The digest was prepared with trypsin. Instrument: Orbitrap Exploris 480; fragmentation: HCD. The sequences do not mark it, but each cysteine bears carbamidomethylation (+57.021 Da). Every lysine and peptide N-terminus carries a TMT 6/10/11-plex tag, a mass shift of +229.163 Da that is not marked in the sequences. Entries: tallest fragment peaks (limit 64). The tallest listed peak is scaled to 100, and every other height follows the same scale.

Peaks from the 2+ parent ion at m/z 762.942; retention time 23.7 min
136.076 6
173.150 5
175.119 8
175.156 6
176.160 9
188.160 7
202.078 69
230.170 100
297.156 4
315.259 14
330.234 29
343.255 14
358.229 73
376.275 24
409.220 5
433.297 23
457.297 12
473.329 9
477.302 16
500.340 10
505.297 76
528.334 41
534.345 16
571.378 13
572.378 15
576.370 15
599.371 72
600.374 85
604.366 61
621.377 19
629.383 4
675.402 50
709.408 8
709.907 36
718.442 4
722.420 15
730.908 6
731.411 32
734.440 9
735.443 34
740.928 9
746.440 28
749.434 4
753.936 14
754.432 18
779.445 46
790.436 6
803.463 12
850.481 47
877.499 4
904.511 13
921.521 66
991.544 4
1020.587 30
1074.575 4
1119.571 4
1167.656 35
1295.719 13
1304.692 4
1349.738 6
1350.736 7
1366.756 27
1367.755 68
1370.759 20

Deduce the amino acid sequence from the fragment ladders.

With m/z 762.942 and charge 2+, the precursor has a neutral mass of 1523.869 Da.

The y series goes from the C-terminus, and its starting value is water plus a proton (19.018):
y1 376.275: +357.257 = K(+229.16)
y2 433.297: +57.022 = G
y3 534.345: +101.048 = T
y4 621.377: +87.032 = S
y5 722.420: +101.043 = T
y6 779.445: +57.025 = G
y7 850.481: +71.036 = A
y8 921.521: +71.040 = A
y9 1020.587: +99.066 = V
y10 1167.656: +147.069 = F
Beyond the last y ion, up to the whole peptide (MH+): 357.22 = Q with the terminal +229.16

b ladder, read from the N-terminal end, beginning with a proton (1.007):
b1 358.229: +357.222 = Q with the terminal +229.16
b2 505.297: +147.068 = F
b3 604.366: +99.069 = V
b4 675.402: +71.036 = A
b5 746.440: +71.038 = A
b6 803.463: +57.023 = G
b7 904.511: +101.048 = T
b8 991.544: +87.033 = S
Delta mass, final b ion to full peptide (MH+ minus water): 515.32 = a stretch that the mass alone does not identify

The matching peptide is QFVAAGTSTGK; 1523.871 Da is its calculated mass.

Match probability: 0.99
Fragment annotation: y1 376.275 | y2 433.297 | y3 534.345 | y4 621.377 | y5 722.420 | y6 779.445 | y7 850.481 | y8 921.521 | y9 1020.587 | y10 1167.656 | b1 358.229 | b2 505.297 | b3 604.366 | b4 675.402 | b5 746.440 | b6 803.463 | b7 904.511 | b8 991.544 | b9-H2O 1074.575 | a1 330.234 | a2 477.302 | a3 576.370 | a5 718.442 | parent-H2O++ 753.936 | parent-NH3++ 754.432 | cleaved tag 230.170